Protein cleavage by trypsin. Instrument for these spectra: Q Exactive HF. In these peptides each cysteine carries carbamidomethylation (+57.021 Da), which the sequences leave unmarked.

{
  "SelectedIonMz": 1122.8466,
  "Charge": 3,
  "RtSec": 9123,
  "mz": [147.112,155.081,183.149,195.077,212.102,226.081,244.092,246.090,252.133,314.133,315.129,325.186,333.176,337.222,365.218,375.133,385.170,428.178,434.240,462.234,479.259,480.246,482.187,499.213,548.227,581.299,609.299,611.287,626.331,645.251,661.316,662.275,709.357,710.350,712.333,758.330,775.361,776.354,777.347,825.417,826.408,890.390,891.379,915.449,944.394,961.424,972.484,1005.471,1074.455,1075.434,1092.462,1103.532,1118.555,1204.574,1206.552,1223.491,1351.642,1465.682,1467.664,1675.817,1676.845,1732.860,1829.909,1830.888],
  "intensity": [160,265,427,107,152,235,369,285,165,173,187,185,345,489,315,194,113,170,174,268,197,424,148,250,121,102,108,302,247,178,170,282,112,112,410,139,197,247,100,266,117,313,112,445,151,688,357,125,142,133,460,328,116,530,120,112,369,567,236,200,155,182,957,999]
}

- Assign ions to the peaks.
  147.112 is y1, 155.081 is internal PG, 195.077 is b2-NH3, 212.102 is b2, 226.081 is internal NE-H2O, 244.092 is internal NE, 246.090 is internal MN, 252.133 is internal PGP, 314.133 is internal PTD, 315.129 is internal NEA, 325.186 is internal PIN, 333.176 is y3, 365.218 is internal PGPI, 375.133 is internal MNE, 385.170 is internal PTDA, 428.178 is b4, 462.234 is y4-H2O, 479.259 is internal PGPIN, 480.246 is y4, 482.187 is b5-NH3, 499.213 is b5, 611.287 is y5, 626.331 is internal PGPINF, 645.251 is b6-NH3, 661.316 is internal PTDAYL, 662.275 is b6, 712.333 is y6, 758.330 is b7-NH3, 775.361 is b7, 825.417 is y7, 890.390 is b8, 915.449 is y16++, 944.394 is b9-NH3, 961.424 is b9, 972.484 is y8, 1074.455 is b10-H2O, 1075.434 is b10-NH3, 1092.462 is b10, 1103.532 is y9, 1204.574 is y10, 1223.491 is b11, 1351.642 is y11, 1465.682 is y12, 1675.817 is y14, 1732.860 is y15, 1829.909 is y16

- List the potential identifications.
  NPTDAYLDAMMNEAPGPINFTMFLTMFGEK
Probability correct: 99%

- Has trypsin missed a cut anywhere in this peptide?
  Missed cleavages: none.

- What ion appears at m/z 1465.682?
  m/z 1465.682 corresponds to y12, i.e. the last 12 residues (NFTMFLTMFGEK), charge 1+.